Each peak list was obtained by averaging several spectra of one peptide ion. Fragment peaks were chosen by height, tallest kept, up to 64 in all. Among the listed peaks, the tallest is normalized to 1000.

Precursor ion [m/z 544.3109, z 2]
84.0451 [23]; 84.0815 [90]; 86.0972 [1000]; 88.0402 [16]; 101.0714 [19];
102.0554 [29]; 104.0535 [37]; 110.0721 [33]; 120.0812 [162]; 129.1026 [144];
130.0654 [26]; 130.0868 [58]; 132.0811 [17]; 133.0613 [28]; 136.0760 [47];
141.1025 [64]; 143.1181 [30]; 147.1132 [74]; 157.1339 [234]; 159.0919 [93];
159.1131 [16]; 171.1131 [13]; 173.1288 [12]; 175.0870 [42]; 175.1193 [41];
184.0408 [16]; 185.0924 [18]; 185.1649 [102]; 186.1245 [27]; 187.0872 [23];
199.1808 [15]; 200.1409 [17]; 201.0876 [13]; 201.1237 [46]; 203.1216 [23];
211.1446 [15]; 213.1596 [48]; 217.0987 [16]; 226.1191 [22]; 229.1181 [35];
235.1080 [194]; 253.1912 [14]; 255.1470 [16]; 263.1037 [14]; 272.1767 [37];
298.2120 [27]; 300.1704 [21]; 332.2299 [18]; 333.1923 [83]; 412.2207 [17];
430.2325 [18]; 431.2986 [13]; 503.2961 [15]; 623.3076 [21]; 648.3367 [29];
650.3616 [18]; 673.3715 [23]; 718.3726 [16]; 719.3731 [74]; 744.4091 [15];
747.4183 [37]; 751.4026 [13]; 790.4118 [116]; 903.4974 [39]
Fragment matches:
y1 147.1132
y2 333.1923
y5 648.3367
y6 719.3731
y7 790.4118
y8 903.4974
b3 298.2120
y1-H2O 129.1026
y1-NH3 130.0868
a2 157.1339
internal SL-CO 173.1288
internal SL 201.1237
internal LW-CO 272.1767
internal LW 300.1704
imm K-NH3 84.0815
imm L/I 86.0972
imm W 159.0919
Assignment: LAIAAS[+27.9949]SLWK
Chance of being right: 0.50
Also possible: LAIAASS[+27.9949]LWK (0.50)
Localization is not certain.

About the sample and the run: The sample was taken from Escherichia coli. Peptides were fragmented with HCD.